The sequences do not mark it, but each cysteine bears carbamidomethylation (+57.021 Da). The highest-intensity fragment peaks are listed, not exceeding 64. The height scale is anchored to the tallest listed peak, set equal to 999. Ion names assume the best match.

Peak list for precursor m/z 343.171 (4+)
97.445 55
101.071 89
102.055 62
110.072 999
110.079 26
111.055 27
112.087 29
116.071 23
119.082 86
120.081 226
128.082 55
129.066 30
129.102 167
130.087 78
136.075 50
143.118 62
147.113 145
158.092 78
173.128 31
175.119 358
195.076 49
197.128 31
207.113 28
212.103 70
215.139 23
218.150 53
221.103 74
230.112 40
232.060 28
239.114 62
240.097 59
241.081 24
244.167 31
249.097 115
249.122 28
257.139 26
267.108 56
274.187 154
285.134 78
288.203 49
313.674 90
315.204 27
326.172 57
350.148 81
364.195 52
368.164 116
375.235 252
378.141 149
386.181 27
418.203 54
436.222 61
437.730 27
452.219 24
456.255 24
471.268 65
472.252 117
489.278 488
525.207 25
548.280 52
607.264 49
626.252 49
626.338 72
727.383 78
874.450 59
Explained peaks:
175.119: y1+ +R
274.187: y2+ +V
375.235: y3+ +T
489.278: y4+ +N
626.338: y5+ +H
313.674: y5++
727.383: y6+ +T
364.195: y6++
874.450: y7+ +F
437.730: y7++
230.112: b2+ +TQ
158.092: y1-NH3+
471.268: y4-H2O+
472.252: y4-NH3+
212.103: b2-H2O+
240.097: b4-NH3++
626.252: b5-NH3+
221.103: TH-H2O internal
239.114: TH internal
249.097: EH-H2O internal
249.122: FT internal
257.139: HF-CO internal
267.108: EH internal
285.134: HF internal
386.181: HFT internal
101.071: imm. Q
102.055: imm. E
110.072: imm. H
112.087: imm. R-NH3
120.081: imm. F
Peptide call: TQEHFTHNTVR [very strong]
Modified residues: none | Monoisotopic mass: 1368.6535 Da | Bonds covered: 8 of 10 | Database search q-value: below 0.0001 | Protein: Protein phosphatase 3 catalytic subunit alpha (Ppp3ca, P63328) | Protein positions: 244-254 | Taxon: Mus musculus | Neutral mass: 1368.655 Da | Order not fixed by the main ion series: T1-Q2, E3-H4

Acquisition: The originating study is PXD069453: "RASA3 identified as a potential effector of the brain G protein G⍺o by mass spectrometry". The sample was prepared from Mus musculus. Whole brain lysate pretreated with GDP or GTPγS; anti-Gαo or control IgG crosslinked-bead IP; short SDS-PAGE gel plug, in-gel trypsin digestion; nanoACQUITY UPLC C18, Q Exactive Plus DDA HCD. Sample conditions: material: whole brain lysate immunoprecipitate; treatment: anti-Gαo IP, GTPγS; dose: 100 µM nucleotide; extract: gel plug in-gel tryptic digest. The peptides result from digestion with trypsin. The instrument was Q Exactive Plus, and the fragmentation method was HCD.